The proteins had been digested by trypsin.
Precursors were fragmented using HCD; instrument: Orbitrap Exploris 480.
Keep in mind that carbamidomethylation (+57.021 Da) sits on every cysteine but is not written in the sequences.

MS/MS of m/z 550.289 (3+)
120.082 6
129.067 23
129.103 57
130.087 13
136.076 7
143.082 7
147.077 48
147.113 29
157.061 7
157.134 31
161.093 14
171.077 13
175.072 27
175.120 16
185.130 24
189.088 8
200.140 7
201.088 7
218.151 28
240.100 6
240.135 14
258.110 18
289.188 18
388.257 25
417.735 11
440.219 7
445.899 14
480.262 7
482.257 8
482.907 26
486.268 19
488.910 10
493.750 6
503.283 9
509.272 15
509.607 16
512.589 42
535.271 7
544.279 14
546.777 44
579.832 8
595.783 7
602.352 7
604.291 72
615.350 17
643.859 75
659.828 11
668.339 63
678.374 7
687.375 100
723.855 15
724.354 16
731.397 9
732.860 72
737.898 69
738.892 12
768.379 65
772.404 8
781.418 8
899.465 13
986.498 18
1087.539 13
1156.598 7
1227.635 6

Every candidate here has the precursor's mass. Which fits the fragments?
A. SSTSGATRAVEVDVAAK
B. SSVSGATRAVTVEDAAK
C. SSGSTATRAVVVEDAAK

It's A: SSTSGATRAVEVDVAAK.

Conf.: 99%
Fragment ions:
  147.113 y1
  218.151 y2
  289.188 y3
  388.257 y4
  503.283 y5
  602.352 y6
  731.397 y7
  579.832 y11²⁺
  615.350 y12²⁺
  643.859 y13²⁺
  687.375 y14²⁺
  737.898 y15²⁺
  781.418 y16²⁺
  175.072 b2
  129.103 y1-H2O
  130.087 y1-NH3
  200.140 y2-H2O
  678.374 y14-H2O²⁺
  772.404 y16-H2O²⁺
  157.061 b2-H2O
  258.110 b3-H2O
  147.077 a2